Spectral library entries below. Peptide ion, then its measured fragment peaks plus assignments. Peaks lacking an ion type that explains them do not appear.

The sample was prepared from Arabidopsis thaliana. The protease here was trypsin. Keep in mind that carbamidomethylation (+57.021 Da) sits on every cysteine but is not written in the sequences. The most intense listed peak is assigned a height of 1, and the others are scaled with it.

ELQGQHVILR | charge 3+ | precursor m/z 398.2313
[158.093,0.11] "y1-17"
[175.120,0.55] "y1"
[186.088,0.13] "internal QG"
[209.140,0.11] "internal HV-28"
[215.140,0.83] "a2"
[225.124,0.23] "b2-18"
[237.134,0.12] "internal HV"
[242.150,0.09] "internal LQ"
[243.135,0.15] "b2"
[271.178,0.10] "y2-17"
[288.204,0.30] "y2"
[319.213,0.69] "y5(2+)"
[323.148,0.19] "internal GQH"
[353.185,0.09] "b3-18"
[374.730,0.17] "y6-17(2+)"
[401.289,0.85] "y3"
[403.240,0.09] "y7-17(2+)"
[411.753,0.41] "y7(2+)"
[467.271,0.95] "y8-17(2+)"
[500.358,1.00] "y4"
[637.419,0.49] "y5"
[822.505,0.11] "y7"
How sure: 99%